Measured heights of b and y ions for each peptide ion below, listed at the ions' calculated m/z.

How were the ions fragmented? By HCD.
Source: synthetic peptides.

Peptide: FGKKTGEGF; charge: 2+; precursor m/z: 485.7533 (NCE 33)
* [166.086,82] y1
* [205.097,18] b2
* [223.108,62] y2
* [333.192,11] b3
* [352.150,4] y3
* [374.703,12] b7(2+)
* [383.708,19] y7(2+)
* [403.214,28] b8(2+)
* [412.219,96] y8(2+)
* [461.287,7] b4
* [510.219,13] y5
* [562.335,8] b5
* [619.356,10] b6
* [638.314,54] y6
* [748.399,30] b7
* [766.409,31] y7
* [805.420,34] b8
* [823.431,100] y8

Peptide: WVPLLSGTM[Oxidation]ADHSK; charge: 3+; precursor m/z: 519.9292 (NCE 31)
* [147.113,6] y1
* [234.145,6] y2
* [286.155,26] b2
* [352.655,2] y6(2+)
* [371.204,13] y3
* [403.179,1] y7(2+)
* [431.690,6] y8(2+)
* [475.206,13] y9(2+)
* [486.231,6] y4
* [531.748,23] y10(2+)
* [557.268,12] y5
* [588.290,11] y11(2+)
* [636.816,100] y12(2+)
* [704.303,6] y6
* [805.351,6] y7
* [854.477,2] b8
* [862.372,17] y8
* [949.404,41] y9
* [1062.488,33] y10
* [1175.573,5] y11

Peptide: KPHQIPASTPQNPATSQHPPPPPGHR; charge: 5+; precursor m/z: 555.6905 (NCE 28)
* [175.119,8] y1
* [226.155,15] b2
* [246.140,4] b4(2+)
* [302.682,21] b5(2+)
* [330.682,4] y6(2+)
* [351.208,8] b6(2+)
* [363.214,3] b3
* [369.199,3] y3
* [379.209,12] y7(2+)
* [386.727,11] b7(2+)
* [427.735,43] y8(2+)
* [430.243,7] b8(2+)
* [433.898,12] b12(3+)
* [466.249,38] b13(3+)
* [466.252,38] y4
* [480.767,32] b9(2+)
* [491.272,13] b4
* [492.588,53] y14(3+)
* [496.265,10] y9(2+)
* [529.293,3] b10(2+)
* [530.603,3] y15(3+)
* [563.305,16] y5
* [593.322,34] b11(2+)
* [595.308,12] b17(3+)
* [603.810,12] y11(2+)
* [604.357,30] b5
* [605.640,17] y17(3+)
* [650.344,40] b12(2+)
* [654.334,77] y12(2+)
* [660.358,18] y6
* [673.345,4] b19(3+)
* [689.852,21] y13(2+)
* [724.363,9] y21(3+)
* [738.379,100] y14(2+)
* [757.410,14] y7
* [772.446,6] b7
* [795.400,23] y15(2+)
* [854.463,41] y8
* [859.478,5] b8
* [907.956,5] y17(2+)
* [960.526,20] b9

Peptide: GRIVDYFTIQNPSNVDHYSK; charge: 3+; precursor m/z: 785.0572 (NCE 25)
* [147.113,9] y1
* [199.108,5] y3(2+)
* [234.145,12] y2
* [397.208,11] y3
* [426.224,8] b7(2+)
* [426.282,7] b4
* [476.748,28] b8(2+)
* [523.749,63] y9(2+)
* [533.290,10] b9(2+)
* [534.267,12] y4
* [541.309,15] b5
* [580.770,25] y10(2+)
* [597.319,9] b10(2+)
* [644.799,19] y11(2+)
* [649.294,13] y5
* [654.341,22] b11(2+)
* [701.341,7] y12(2+)
* [704.373,23] b6
* [748.362,7] y6
* [851.441,37] b7
* [852.939,6] b15(2+)
* [862.405,15] y7
* [949.437,15] y8
* [952.489,70] b8
* [1046.490,100] y9
* [1065.573,44] b9
* [1160.533,40] y10
* [1193.631,19] b10
* [1288.592,19] y11
* [1307.674,23] b11

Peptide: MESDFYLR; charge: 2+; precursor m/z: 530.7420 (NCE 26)
* [175.119,5] y1
* [261.090,39] b2
* [288.203,4] y2
* [348.122,3] b3
* [451.266,8] y3
* [463.149,2] b4
* [598.335,14] y4
* [713.362,11] y5
* [800.394,100] y6
* [929.436,36] y7

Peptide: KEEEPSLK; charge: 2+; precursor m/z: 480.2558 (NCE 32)
* [147.113,100] y1
* [258.145,8] b2
* [260.197,37] y2
* [347.229,5] y3
* [444.282,46] y4
* [516.230,11] b4
* [573.324,9] y5
* [702.367,28] y6
* [831.409,61] y7

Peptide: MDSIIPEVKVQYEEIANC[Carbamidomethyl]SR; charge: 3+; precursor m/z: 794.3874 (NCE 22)
* [175.119,2] y1
* [247.075,5] b2
* [334.107,6] b3
* [447.191,19] b4
* [536.225,4] y4
* [560.275,14] b5
* [607.262,7] y5
* [702.366,2] b12(2+)
* [720.346,4] y6
* [748.862,4] y12(2+)
* [766.887,2] b13(2+)
* [798.396,4] y13(2+)
* [831.408,2] b14(2+)
* [849.388,4] y7
* [887.950,5] b15(2+)
* [911.444,100] y15(2+)
* [967.986,20] y16(2+)
* [1024.528,2] y17(2+)
* [1068.044,4] y18(2+)
* [1125.557,4] y19(2+)

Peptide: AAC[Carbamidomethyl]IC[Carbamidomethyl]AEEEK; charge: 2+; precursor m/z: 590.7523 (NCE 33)
* [143.081,16] b2
* [147.113,6] y1
* [276.155,10] y2
* [303.112,50] b3
* [383.158,2] y6(2+)
* [405.198,10] y3
* [416.196,2] b4
* [439.700,2] y7(2+)
* [519.715,21] y8(2+)
* [534.241,11] y4
* [555.234,2] y9(2+)
* [576.227,1] b5
* [605.278,25] y5
* [647.264,1] b6
* [765.308,100] y6
* [878.392,51] y7
* [1038.423,27] y8
* [1109.460,2] y9

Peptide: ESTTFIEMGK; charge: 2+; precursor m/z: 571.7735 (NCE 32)
* [147.113,26] y1
* [204.134,56] y2
* [217.082,16] b2
* [335.175,79] y3
* [464.217,80] y4
* [577.301,98] y5
* [724.370,100] y6
* [825.417,51] y7
* [926.465,28] y8
* [1013.497,9] y9

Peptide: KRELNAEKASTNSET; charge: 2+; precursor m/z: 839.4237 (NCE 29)
* [249.108,2] y2
* [285.203,5] b2
* [336.140,1] y3
* [414.246,5] b3
* [450.183,4] y4
* [485.277,4] b8(2+)
* [520.796,10] b9(2+)
* [527.330,6] b4
* [551.231,3] y5
* [564.312,7] b10(2+)
* [614.836,9] b11(2+)
* [638.263,8] y6
* [641.373,10] b5
* [671.857,35] b12(2+)
* [709.300,6] y7
* [712.410,11] b6
* [715.373,35] b13(2+)
* [775.376,7] y14(2+)
* [779.895,100] b14(2+)
* [837.395,15] y8
* [841.453,37] b7
* [966.437,4] y9
* [969.548,35] b8
* [1037.475,4] y10
* [1040.585,30] b9
* [1127.617,9] b10
* [1228.664,5] b11
* [1342.707,2] b12
* [1393.644,2] y13

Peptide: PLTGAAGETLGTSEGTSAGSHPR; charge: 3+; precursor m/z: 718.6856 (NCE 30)
* [175.119,18] y1
* [211.144,80] b2
* [272.172,79] y2
* [312.192,35] b3
* [312.664,7] y6(2+)
* [356.180,17] y7(2+)
* [369.213,16] b4
* [406.704,9] y8(2+)
* [409.231,16] y3
* [435.215,19] y9(2+)
* [440.250,24] b5
* [496.263,14] y4
* [499.736,8] y10(2+)
* [511.287,27] b6
* [543.252,22] y11(2+)
* [553.284,72] y5
* [568.309,7] b7
* [593.776,11] y12(2+)
* [622.287,16] y13(2+)
* [624.321,49] y6
* [678.829,10] y14(2+)
* [697.352,27] b8
* [711.353,79] y7
* [729.353,9] y15(2+)
* [793.874,7] y16(2+)
* [798.399,35] b9
* [812.401,37] y8
* [822.385,20] y17(2+)
* [857.903,21] y18(2+)
* [869.422,100] y9
* [911.483,19] b10
* [921.932,25] y20(2+)
* [941.943,7] b21(2+)
* [968.505,14] b11
* [972.456,64] y21(2+)
* [998.465,35] y10
* [1028.998,11] y22(2+)
* [1069.552,7] b12
* [1085.497,48] y11
* [1186.545,16] y12
* [1243.566,46] y13
* [1356.650,12] y14
* [1457.698,10] y15

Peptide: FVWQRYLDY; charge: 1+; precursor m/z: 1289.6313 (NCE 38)
* [182.081,4] y1
* [247.144,46] b2
* [297.108,5] y2
* [433.223,33] b3
* [561.282,15] b4
* [717.383,66] b5
* [729.357,15] y5
* [857.415,5] y6
* [880.446,22] b6
* [993.531,18] b7
* [1043.495,9] y7
* [1108.557,100] b8
* [1142.563,4] y8

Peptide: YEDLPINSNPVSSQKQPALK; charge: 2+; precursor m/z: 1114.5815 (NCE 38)
* [147.113,7] y1
* [260.197,16] y2
* [293.113,31] b2
* [331.234,6] y3
* [408.140,100] b3
* [428.287,66] y4
* [521.224,4] b4
* [556.345,6] y5
* [591.846,5] y11(2+)
* [618.277,9] b5
* [684.440,10] y6
* [749.405,2] y14(2+)
* [812.499,5] y7
* [854.473,6] y16(2+)
* [899.531,9] y8
* [986.563,19] y9
* [1085.631,2] y10
* [1182.684,38] y11
* [1296.727,4] y12
* [1383.759,5] y13
* [1497.802,4] y14
* [1707.939,3] y16

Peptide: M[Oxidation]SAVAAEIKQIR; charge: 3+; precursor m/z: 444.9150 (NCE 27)
* [175.119,4] y1
* [235.075,11] b2
* [272.682,3] y4(2+)
* [288.203,3] y2
* [306.112,5] b3
* [329.224,21] y5(2+)
* [393.745,5] y6(2+)
* [405.180,1] b4
* [416.262,16] y3
* [429.264,27] y7(2+)
* [464.782,100] y8(2+)
* [476.217,1] b5
* [514.317,60] y9(2+)
* [544.357,18] y4
* [547.254,1] b6
* [549.835,44] y10(2+)
* [593.351,27] y11(2+)
* [657.441,12] y5
* [676.297,1] b7
* [786.483,9] y6
* [857.520,11] y7
* [928.557,11] y8